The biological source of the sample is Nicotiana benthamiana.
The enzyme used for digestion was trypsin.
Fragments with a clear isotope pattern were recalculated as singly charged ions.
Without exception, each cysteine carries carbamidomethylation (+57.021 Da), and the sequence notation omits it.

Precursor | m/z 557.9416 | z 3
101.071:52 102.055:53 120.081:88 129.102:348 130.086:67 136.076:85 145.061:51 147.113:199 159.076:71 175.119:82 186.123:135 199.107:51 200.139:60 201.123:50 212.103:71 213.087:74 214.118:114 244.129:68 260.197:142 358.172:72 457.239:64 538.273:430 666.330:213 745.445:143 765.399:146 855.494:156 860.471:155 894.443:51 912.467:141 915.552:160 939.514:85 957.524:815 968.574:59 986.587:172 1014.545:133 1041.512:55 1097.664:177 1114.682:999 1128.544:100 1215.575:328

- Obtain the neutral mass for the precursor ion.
  M = (m/z − 1.00728) × 3 = 1670.803 Da.

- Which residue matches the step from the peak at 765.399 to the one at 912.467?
  The spacing comes out at 147.068. That corresponds to phenylalanine (F), residue mass 147.068.

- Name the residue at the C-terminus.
  Arginine, R.

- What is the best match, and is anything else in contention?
  SGVNVSSEFVQPHER, probability 99%

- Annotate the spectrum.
  101.071 imm(Q); 102.055 imm(E); 120.081 imm(F); 145.061 b2; 175.119 y1; 244.129 b3; 358.172 b4; 457.239 b5; 538.273 y4; 666.330 y5; 765.399 y6; 912.467 y7; 1041.512 y8; 1128.544 y9; 1215.575 y10

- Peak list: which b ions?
  b2, b3, b4 and b5.